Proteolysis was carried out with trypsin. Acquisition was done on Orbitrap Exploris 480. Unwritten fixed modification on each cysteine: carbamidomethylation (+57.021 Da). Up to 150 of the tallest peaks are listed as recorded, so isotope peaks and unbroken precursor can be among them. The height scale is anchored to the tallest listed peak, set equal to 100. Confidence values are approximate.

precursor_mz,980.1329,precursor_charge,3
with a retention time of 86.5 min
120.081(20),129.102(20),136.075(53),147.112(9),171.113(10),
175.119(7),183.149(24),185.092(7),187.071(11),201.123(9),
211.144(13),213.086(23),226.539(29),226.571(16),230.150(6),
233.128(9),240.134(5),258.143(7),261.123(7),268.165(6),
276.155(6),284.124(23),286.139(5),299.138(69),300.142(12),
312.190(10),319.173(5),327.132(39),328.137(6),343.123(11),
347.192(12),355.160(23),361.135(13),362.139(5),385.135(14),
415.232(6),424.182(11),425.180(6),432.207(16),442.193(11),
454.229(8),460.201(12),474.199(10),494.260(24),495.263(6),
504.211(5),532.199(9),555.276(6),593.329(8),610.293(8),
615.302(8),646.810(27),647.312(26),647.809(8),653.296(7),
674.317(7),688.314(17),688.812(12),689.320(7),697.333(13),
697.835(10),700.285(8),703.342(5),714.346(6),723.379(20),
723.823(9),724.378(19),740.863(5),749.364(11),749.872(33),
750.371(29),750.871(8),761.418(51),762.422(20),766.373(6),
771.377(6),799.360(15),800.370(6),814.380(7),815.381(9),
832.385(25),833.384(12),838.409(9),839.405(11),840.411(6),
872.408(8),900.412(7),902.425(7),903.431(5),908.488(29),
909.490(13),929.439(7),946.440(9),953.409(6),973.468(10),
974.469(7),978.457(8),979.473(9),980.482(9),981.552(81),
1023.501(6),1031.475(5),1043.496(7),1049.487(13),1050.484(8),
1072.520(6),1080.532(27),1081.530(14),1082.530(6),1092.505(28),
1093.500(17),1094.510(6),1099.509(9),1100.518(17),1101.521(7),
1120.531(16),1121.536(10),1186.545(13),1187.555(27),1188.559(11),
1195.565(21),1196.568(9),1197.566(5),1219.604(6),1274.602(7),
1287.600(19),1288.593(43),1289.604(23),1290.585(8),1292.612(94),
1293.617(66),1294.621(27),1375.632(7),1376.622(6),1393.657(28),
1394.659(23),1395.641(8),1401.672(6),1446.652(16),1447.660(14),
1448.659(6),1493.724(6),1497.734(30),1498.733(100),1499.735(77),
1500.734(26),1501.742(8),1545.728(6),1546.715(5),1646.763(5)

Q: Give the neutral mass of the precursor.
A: The m/z less the proton mass (1.00728), all multiplied by 3, is 2937.377 Da.

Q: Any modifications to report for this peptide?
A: No, none to report.

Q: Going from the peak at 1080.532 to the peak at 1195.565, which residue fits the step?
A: The residue matching the gap of 115.033 is aspartate (D), residue mass 115.027.

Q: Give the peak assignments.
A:
y(1) +K	147.112
y(2) +E	276.155
y(3) +A	347.192
y(4) +F	494.260
y(5) +V	593.329
y(7) +PA	761.418
y(8) +F	908.488
y(9) +D	1023.501
y(10) +G	1080.532
y(11) +D	1195.565
y(12) +P	1292.612
y(12) 2+	646.810
y(13) +T	1393.657
y(13) 2+	697.333
b(2) +YY	327.132
b(3) +F	474.199
b(5) +TK	703.342
b(6) +E	832.385
b(7) +P	929.439
b(8) +Y	1092.505
b(11) +PDA	1375.632
b(11) 2+	688.314
b(12) +A	1446.652
b(12) 2+	723.823
b(13) +V	1545.728
b(14) +T	1646.763
b(15) 2+ +P	872.408
y(1)-H2O	129.102
y(2)-H2O	258.143
y(12)-H2O	1274.602
b(6)-H2O	814.380
b(14)-NH3 2+	815.381
b(23)-H2O 2+	1287.600
a(2)	299.138
int(AV)	171.113
int(PD-CO)	185.092
int(DA)	187.071
int(VT)	201.123
int(PD)	213.086
int(TK)	230.150
int(PY-CO)	233.128
int(PY)	261.123
int(PAV)	268.165
int(PDA)	284.124
int(PDAA)	355.160
int(PDGD)	385.135
int(FPAV)	415.232
int(PDAAV)	454.229
int(PDGDF)	532.199
int(PDAAVT)	555.276
imm F	120.081
imm Y	136.075
a(2) isotope	300.142
b(2) isotope	328.137
y(4) isotope	495.263
y(12) 2+ isotope	647.312
y(12) 2+ 2nd isotope	647.809
b(11) 2+ isotope	688.812
b(11) 2+ 2nd isotope	689.320
y(13) 2+ isotope	697.835
y(7) isotope	762.422
b(6) isotope	833.384
y(8) isotope	909.490
y(10) isotope	1081.530
y(10) 2nd isotope	1082.530
b(8) isotope	1093.500
b(8) 2nd isotope	1094.510
y(11) isotope	1196.568
y(11) 2nd isotope	1197.566
y(12) isotope	1293.617
y(12) 2nd isotope	1294.621
y(13) isotope	1394.659
b(12) isotope	1447.660
b(12) 2nd isotope	1448.659

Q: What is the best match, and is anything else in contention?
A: YYFTKEPYPDAAVTPDGDFPAVFAEK
Probability: 99%
Also possible: n/a

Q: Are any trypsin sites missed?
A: missed=1; after K5.

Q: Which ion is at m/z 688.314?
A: The identity of the m/z 688.314 peak is b(11) 2+: the first 11 residues (YYFTKEPYPDA), charge 2+.